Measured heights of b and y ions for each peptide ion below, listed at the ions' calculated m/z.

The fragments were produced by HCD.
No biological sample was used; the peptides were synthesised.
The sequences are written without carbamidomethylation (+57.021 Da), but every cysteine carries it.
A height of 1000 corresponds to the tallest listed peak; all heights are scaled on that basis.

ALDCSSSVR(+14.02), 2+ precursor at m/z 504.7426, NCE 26
185.128 [300] b2
189.135 [50] y1
300.155 [120] b3
355.169 [60] y6²⁺
375.235 [50] y3
412.682 [130] y7²⁺
462.267 [160] y4
469.224 [90] y8²⁺
549.299 [380] y5
709.330 [320] y6
824.357 [1000] y7

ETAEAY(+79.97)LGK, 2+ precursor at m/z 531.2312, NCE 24
147.113 [70] y1
204.134 [170] y2
231.098 [140] b2
302.135 [50] b3
317.218 [210] y3
380.667 [70] y6²⁺
416.186 [260] y7²⁺
431.177 [30] b4
466.710 [60] y8²⁺
502.214 [10] b5
560.248 [500] y4
631.285 [1000] y5
760.328 [310] y6
831.365 [520] y7
932.412 [30] y8

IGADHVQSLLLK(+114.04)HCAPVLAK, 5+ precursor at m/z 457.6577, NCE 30
147.113 [770] y1
171.113 [200] b2
218.150 [820] y2
242.150 [60] b3
264.181 [240] y5²⁺
331.234 [910] y3
361.185 [80] b7²⁺
379.715 [60] y7²⁺
404.701 [160] b8²⁺
430.302 [190] y4
448.245 [360] y8²⁺
455.267 [120] y11³⁺
461.243 [100] b9²⁺
494.236 [120] b5
517.785 [100] b10²⁺
527.355 [760] y5
569.313 [620] y9²⁺
586.642 [80] b15³⁺
593.304 [100] b6
598.392 [150] y6
625.856 [870] y10²⁺
681.710 [70] y17³⁺
682.398 [1000] y11²⁺
705.389 [90] y18³⁺
721.363 [110] b7
738.940 [190] y12²⁺
758.423 [340] y7
782.456 [220] y13²⁺
808.395 [640] b8
846.485 [80] y14²⁺
895.482 [480] y8
921.479 [510] b9
1034.563 [200] b10
1137.620 [80] y9

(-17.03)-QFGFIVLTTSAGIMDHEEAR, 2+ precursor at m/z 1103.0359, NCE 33
175.119 [60] y1
246.156 [90] y2
259.108 [20] b2
316.129 [30] b3
375.199 [70] y3
463.198 [1000] b4
504.241 [40] y4
576.282 [960] b5
608.275 [30] y11²⁺
641.300 [460] y5
658.799 [50] y12²⁺
675.350 [490] b6
709.322 [80] y13²⁺
756.327 [100] y6
765.865 [90] y14²⁺
788.434 [90] b7
815.399 [80] y15²⁺
887.368 [180] y7
889.482 [50] b8
973.986 [20] y18²⁺
1000.452 [40] y8
1057.473 [290] y9
1128.510 [200] y10
1215.542 [310] y11
1316.590 [370] y12
1417.638 [550] y13
1530.722 [470] y14
1629.790 [240] y15
1742.874 [30] y16

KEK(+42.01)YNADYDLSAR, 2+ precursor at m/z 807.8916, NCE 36
175.119 [350] y1
246.156 [70] y2
258.145 [130] b2
333.188 [160] y3
428.250 [270] b3
446.272 [1000] y4
561.299 [120] y5
591.314 [100] b4
705.357 [30] b5
724.362 [760] y6
776.394 [50] b6
839.389 [340] y7
891.421 [90] b7
910.427 [470] y8
1024.469 [790] y9
1169.511 [110] b9
1187.533 [940] y10
1357.638 [490] y11
1486.681 [360] y12

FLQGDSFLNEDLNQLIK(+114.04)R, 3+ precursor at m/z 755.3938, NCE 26
175.119 [210] y1
261.160 [640] b2
386.245 [30] y5²⁺
389.218 [280] b3
417.257 [330] y2
443.267 [90] y6²⁺
446.240 [40] b4
499.809 [60] y7²⁺
530.341 [390] y3
557.322 [30] y8²⁺
561.267 [80] b5
621.844 [60] y9²⁺
643.425 [350] y4
648.299 [70] b6
678.865 [200] y10²⁺
735.407 [200] y11²⁺
771.484 [190] y5
795.367 [70] b7
808.941 [130] y12²⁺
852.457 [200] y13²⁺
885.526 [310] y6
908.451 [80] b8
909.971 [130] y14²⁺
938.482 [1000] y15²⁺
998.611 [90] y7
1002.511 [850] y16²⁺
1022.494 [40] b9
1059.053 [80] y17²⁺
1113.637 [140] y8
1151.537 [20] b10
1242.680 [80] y9
1266.564 [90] b11
1356.723 [130] y10
1379.648 [20] b12
1469.807 [40] y11

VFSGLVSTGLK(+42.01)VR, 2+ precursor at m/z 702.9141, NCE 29
175.119 [50] y1
247.144 [180] b2
274.187 [50] y2
334.176 [60] b3
391.198 [50] b4
444.293 [60] y3
504.282 [200] b5
557.377 [50] y4
579.846 [10] y11²⁺
603.350 [70] b6
614.398 [240] y5
653.380 [20] y12²⁺
690.382 [10] b7
715.446 [230] y6
802.478 [1000] y7
901.547 [740] y8
1014.631 [100] y9
1071.652 [190] y10
1158.684 [510] y11

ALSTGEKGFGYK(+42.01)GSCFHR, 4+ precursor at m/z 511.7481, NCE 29
156.593 [20] y2²⁺
175.119 [180] y1
185.128 [460] b2
230.127 [10] y3²⁺
272.160 [40] b3
310.142 [40] y4²⁺
312.178 [120] y2
353.658 [100] y5²⁺
382.169 [200] y6²⁺
459.246 [140] y3
467.222 [370] y7²⁺
495.907 [30] y12³⁺
548.753 [80] y8²⁺
557.928 [170] y14³⁺
577.264 [140] y9²⁺
578.271 [30] b16³⁺
591.611 [260] y15³⁺
619.277 [160] y4
620.621 [990] y16³⁺
623.958 [80] b17³⁺
650.798 [40] y10²⁺
658.316 [60] y17³⁺
679.309 [190] y11²⁺
706.309 [210] y5
743.356 [140] y12²⁺
763.330 [1000] y6
807.878 [40] y13²⁺
836.388 [360] y14²⁺
886.912 [60] y15²⁺
930.428 [10] y16²⁺
933.436 [170] y7
935.433 [20] b17²⁺
1153.521 [20] y9
1357.611 [20] y11

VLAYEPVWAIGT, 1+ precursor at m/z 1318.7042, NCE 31
213.160 [450] b2
284.197 [970] b3
290.171 [160] y3
447.260 [320] b4
547.287 [340] y5
576.303 [880] b5
673.356 [810] b6
743.409 [710] y7
772.424 [690] b7
958.503 [680] b8
1029.540 [1000] b9
1142.625 [210] b10

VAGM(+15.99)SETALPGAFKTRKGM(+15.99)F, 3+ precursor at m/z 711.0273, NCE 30
166.086 [50] y1
171.113 [350] b2
228.134 [290] b3
375.170 [130] b4
442.245 [30] y7²⁺
515.779 [30] y8²⁺
579.808 [30] y10²⁺
628.334 [950] y11²⁺
654.339 [120] y5
684.876 [250] y12²⁺
720.395 [270] y13²⁺
755.387 [80] y6
770.919 [680] y14²⁺
835.440 [370] y15²⁺
878.956 [1000] y16²⁺
883.482 [30] y7
952.474 [80] y17²⁺
980.985 [430] y18²⁺
1016.503 [180] y19²⁺
1030.550 [70] y8
1255.662 [460] y11
1368.746 [40] y12